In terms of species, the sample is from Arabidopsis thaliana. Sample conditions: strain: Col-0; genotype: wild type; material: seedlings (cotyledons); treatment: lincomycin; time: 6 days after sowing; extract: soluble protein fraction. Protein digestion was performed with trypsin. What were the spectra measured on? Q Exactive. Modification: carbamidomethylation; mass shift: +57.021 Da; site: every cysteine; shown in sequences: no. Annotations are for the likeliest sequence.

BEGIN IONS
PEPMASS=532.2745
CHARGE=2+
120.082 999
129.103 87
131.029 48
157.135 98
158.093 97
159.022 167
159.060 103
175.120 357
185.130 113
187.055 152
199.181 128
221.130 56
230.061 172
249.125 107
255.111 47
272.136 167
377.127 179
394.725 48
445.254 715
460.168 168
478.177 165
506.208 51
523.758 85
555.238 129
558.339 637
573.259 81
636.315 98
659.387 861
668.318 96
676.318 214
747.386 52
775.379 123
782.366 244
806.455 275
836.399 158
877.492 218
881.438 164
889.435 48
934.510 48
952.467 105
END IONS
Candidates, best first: not identified